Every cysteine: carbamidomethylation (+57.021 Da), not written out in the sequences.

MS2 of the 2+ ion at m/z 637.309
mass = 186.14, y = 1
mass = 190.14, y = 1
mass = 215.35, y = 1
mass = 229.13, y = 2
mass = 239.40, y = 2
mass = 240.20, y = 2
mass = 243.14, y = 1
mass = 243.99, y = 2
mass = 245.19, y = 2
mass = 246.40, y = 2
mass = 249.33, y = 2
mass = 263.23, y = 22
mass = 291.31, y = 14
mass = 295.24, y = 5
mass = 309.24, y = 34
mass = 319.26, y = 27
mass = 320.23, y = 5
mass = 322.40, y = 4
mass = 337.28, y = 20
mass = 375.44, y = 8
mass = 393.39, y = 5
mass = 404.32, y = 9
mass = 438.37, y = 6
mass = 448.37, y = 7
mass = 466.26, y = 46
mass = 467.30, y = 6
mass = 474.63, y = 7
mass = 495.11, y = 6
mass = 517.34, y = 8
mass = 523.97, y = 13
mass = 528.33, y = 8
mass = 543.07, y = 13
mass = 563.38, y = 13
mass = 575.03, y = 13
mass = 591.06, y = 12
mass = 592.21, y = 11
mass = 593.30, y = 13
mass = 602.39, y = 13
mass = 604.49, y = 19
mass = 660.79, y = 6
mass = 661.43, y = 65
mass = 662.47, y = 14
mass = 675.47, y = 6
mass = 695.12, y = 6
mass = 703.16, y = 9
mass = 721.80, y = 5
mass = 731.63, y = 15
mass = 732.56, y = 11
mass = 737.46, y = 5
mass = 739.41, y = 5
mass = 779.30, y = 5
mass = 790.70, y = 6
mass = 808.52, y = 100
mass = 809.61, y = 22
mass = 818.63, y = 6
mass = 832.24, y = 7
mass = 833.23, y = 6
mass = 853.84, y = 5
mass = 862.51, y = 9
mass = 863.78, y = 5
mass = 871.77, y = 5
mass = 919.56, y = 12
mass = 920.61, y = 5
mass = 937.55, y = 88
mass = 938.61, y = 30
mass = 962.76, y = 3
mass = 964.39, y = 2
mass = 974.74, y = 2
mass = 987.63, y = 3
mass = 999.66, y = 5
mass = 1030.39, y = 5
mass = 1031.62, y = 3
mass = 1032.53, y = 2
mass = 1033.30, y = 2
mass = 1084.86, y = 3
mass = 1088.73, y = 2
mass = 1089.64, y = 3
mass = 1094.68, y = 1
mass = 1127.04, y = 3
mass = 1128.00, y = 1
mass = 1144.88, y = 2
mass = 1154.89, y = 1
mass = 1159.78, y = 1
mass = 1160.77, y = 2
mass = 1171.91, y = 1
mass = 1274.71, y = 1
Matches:
1) (ac)-FFEFGSLEQK - 80%
Observed mass: 1272.603 Da
Marked peaks:
- y3+, 404.32
- y4+, 517.34
- y5+, 604.49
- y6+, 661.43
- y7+, 808.52
- y8+, 937.55
- y9++, 543.07
- b1+, 190.14
- b2+, 337.28
- b3+, 466.26
- b8+, 999.66
- y8-H2O+, 919.56
- b2-H2O+, 319.26
- b3-H2O+, 448.37
- b6-H2O+, 739.41
- a2+, 309.24
- a3+, 438.37
- b3+ isotope, 467.30
- y6+ isotope, 662.47
- y7+ isotope, 809.61
- y8+ isotope, 938.61

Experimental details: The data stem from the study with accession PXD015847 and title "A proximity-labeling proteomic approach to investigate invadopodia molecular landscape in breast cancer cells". Organism: Homo sapiens. Experimental condition: strain: MDA-MB-231; material: cells; extract: avidin pulldown of biotinylated proteins. Proteolysis: trypsin. Spectra from LTQ Orbitrap Velos. Fragments were measured at unit resolution, so match them within 0.5 m/z.